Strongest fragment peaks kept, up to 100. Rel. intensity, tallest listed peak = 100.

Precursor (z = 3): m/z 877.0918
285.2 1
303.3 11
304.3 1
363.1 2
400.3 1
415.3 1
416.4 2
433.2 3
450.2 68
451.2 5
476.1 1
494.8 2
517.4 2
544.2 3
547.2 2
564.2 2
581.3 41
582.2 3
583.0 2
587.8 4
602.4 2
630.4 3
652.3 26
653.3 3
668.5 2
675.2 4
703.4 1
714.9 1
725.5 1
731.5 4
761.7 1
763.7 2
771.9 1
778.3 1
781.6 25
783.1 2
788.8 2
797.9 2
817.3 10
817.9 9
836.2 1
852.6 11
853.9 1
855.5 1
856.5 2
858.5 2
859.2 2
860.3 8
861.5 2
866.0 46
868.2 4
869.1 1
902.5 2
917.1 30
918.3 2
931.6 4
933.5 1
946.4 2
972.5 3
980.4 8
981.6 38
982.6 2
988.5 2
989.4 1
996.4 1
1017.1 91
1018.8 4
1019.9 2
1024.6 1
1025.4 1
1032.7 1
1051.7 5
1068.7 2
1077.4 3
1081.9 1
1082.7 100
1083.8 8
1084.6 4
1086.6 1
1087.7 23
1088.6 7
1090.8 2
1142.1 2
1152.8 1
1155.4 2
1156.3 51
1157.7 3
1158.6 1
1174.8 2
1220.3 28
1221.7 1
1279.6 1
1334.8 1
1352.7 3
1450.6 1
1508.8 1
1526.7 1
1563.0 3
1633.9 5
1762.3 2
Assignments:
* 303.3 = y2+ +QR
* 450.2 = y3+ +F
* 668.5 = y5+ +AM[Oxidation]
* 630.4 = b3+ +[TMT6plex]-WTI
* 731.5 = b4+ +T
* 931.6 = b6+ +EA
* 1087.7 = b8+ +GV
* 1334.8 = b10+ +SC[Carbamidomethyl]
* 781.6 = b12++ +DL
* 1633.9 = b13+ +A
* 817.3 = b13++
* 917.1 = b15++ +QA
* 981.6 = b16++ +E
* 1017.1 = b17++ +A
* 433.2 = y3-NH3+
* 972.5 = b16-H2O++
* 451.2 = y3+ M+1
* 1088.6 = b8+ M+1
Best candidate: [TMT6plex]-WTITEAGVSC[Carbamidomethyl]DLAQAEAM[Oxidation]FQR (confident)
Formula: C110[13C]4H178N29[15N]O37S2
Monoisotopic mass: 2628.2515 Da
Precursor error: +0.8 ppm
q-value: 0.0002
Protein: Narbonolide/10-deoxymethynolide synthase PikA1 (PAPYR_8948, A0ABQ8U9J5)
Protein positions: 10683-10703
Species: Paratrimastix pyriformis
Residues whose order the peaks leave open: W1-I3, E5-A6, G7-V8, S9-C10, D11-L12, Q14-A15, Q20-R21

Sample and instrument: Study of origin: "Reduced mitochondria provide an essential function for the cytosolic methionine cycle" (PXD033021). Taxonomy: Paratrimastix pyriformis. Conditions of this sample: material: cells; tmt channels: differential centrifugation subcellular fractions (LOPIT). The proteins had been digested by trypsin. How were the spectra acquired? On Orbitrap Fusion, using CID. Fragments were measured at unit resolution, so match them within 0.5 m/z.